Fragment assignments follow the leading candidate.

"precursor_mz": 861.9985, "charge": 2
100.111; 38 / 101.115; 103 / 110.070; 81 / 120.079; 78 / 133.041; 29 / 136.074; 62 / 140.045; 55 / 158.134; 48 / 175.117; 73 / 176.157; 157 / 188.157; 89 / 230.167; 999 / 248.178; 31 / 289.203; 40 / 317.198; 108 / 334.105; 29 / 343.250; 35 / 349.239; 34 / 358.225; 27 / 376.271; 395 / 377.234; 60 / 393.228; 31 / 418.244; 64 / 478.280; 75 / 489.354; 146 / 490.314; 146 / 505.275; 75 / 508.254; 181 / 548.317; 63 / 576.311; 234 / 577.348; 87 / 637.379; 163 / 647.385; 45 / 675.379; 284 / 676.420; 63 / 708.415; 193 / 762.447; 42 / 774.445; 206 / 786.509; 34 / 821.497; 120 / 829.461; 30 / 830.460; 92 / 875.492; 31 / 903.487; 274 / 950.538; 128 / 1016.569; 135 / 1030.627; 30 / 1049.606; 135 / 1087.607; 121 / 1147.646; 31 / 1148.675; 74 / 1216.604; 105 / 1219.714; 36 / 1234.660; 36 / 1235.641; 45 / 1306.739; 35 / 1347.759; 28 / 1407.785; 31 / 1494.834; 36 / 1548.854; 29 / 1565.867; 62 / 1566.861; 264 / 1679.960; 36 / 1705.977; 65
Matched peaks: intact tag (230.167); y1 (376.271); y2 (489.354); b3 (577.348); Imm-F (120.079); b2 (478.280); b4 (676.420); b1 (377.234); y5 (762.447); a1 (349.239)
Hits: {"[TMT6plex]-FTVVVADTGDIK[TMT6plex]": "99%"}
PTMs: a TMT 6/10/11-plex tag on the N-terminus and a TMT 6/10/11-plex tag on K12
Molecular formula: C73[13C]8H133N15[15N]2O23
Theoretical neutral mass: 1721.9969 Da
Error: -8.4 ppm
Intensity explained: 29%
Cleavages seen: 7 of 11
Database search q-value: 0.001
From protein: Transaldolase (NEMVEDRAFT_v1g177058, A7RF51)
Species: Nematostella vectensis

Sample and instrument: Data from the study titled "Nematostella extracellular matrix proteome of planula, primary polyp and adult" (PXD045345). The material is from Nematostella vectensis. Recorded for this sample: material: decellularized mesoglea (extracellular matrix). enzyme=trypsin. The data come from Q Exactive.